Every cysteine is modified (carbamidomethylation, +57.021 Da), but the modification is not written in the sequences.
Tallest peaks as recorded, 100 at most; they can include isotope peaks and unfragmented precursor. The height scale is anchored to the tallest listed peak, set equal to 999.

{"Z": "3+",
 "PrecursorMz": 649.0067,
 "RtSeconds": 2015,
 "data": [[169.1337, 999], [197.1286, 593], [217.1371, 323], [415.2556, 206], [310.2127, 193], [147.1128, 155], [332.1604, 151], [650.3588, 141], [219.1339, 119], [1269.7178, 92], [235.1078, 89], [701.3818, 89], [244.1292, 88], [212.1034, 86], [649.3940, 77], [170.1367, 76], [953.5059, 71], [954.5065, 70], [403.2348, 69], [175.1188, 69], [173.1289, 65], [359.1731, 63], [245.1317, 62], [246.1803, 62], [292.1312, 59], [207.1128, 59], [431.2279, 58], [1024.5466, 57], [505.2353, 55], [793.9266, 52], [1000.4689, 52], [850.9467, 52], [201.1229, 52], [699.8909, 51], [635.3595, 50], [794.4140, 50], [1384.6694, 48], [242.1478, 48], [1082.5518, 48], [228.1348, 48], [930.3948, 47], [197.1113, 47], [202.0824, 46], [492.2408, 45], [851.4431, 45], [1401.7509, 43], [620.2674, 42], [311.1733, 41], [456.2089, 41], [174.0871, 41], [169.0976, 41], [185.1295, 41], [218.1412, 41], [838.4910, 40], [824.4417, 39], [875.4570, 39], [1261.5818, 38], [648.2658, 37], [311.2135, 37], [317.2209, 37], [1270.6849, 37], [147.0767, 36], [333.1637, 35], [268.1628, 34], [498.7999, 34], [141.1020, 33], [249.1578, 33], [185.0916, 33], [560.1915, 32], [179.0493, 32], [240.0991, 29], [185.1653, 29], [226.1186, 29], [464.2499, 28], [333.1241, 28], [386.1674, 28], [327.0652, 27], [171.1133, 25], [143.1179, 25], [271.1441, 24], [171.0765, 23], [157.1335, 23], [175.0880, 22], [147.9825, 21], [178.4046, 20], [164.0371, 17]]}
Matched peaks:
m/z 147.1128: y1 +K
m/z 246.1803: y2 +V
m/z 317.2209: y3 +A
m/z 701.3818: y7
m/z 1269.7178: y12
m/z 635.3595: y12++
m/z 699.8909: y13++ +E
m/z 793.9266: y15++ +ST
m/z 850.9467: y16++ +N
m/z 359.1731: b3 +LMN
m/z 217.1371: a2
m/z 218.1412: a2 isotope
m/z 851.4431: y16++ isotope
Best candidate: LMNSTEGEILRPSAEAVK
ID confidence: 90%
Modifications: none; Molecular formula: C82H141N23O29S; Source protein: Importin subunit beta-5 (MMYC01_201569, A0A175WBV6); Protein positions: 699-716; Species: Madurella mycetomatis; Cleavage: one end was not made by the enzyme; Residues whose order the peaks leave open: L1-M2, S4-T5, G7-R11, P12-E15

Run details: The sample analysed here came from Madurella mycetomatis. The protease used was trypsin. Instrument: Q Exactive, HCD.